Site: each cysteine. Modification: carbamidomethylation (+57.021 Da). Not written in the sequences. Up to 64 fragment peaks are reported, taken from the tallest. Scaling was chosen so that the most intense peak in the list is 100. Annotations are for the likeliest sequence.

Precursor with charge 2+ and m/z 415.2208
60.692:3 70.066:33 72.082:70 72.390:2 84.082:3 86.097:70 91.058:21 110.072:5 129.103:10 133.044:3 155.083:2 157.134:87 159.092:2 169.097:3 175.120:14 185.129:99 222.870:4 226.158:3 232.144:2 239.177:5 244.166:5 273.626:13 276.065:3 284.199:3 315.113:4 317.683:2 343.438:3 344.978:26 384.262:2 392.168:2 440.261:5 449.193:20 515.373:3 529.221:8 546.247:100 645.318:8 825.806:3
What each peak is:
- 70.066: imm P
- 72.082: imm V
- 86.097: imm L/I
- 133.044: imm C(cam)
- 155.083: int(PG)
- 157.134: a2
- 175.120: y1
- 185.129: b2
- 232.144: y2
- 273.626: y5++
- 284.199: b3
- 315.113: int(PGC)
- 392.168: y3
- 449.193: y4
- 529.221: y5-NH3
- 546.247: y5
- 645.318: y6
Best candidate: ALVPGCGR
P(correct): 0.99
Precursor mass error: -0.7 ppm
Explained intensity: 83%
Bonds covered: 6 of 7
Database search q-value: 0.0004
Taxon: Sordaria macrospora
Order not fixed by the main ion series: A1-L2

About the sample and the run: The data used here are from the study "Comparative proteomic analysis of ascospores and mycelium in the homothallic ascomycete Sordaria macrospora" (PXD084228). Material from Sordaria macrospora was analysed. Peptides were produced with trypsin as the protease. The fragmentation method was HCD, and the measurements were made on Q Exactive HF.